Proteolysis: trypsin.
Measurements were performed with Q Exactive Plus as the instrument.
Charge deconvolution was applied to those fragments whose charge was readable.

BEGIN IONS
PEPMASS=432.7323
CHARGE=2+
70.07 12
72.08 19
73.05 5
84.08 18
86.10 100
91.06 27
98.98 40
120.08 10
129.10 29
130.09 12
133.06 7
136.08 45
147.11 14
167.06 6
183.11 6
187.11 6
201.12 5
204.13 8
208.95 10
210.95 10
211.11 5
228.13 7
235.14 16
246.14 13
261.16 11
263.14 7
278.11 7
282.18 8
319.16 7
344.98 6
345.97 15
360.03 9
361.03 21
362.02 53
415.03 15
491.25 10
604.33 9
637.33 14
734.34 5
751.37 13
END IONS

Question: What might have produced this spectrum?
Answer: LNYNVNK
How sure: 0.95

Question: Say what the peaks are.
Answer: [(86.10, "L/I immonium"), (136.08, "Y immonium"), (129.10, "y1-H2O"), (72.08, "V immonium"), (84.08, "K-NH3 immonium"), (147.11, "y1"), (637.33, "y5"), (751.37, "y6"), (130.09, "y1-NH3"), (261.16, "y2"), (228.13, "b2"), (734.34, "y6-NH3"), (211.11, "b2-NH3")]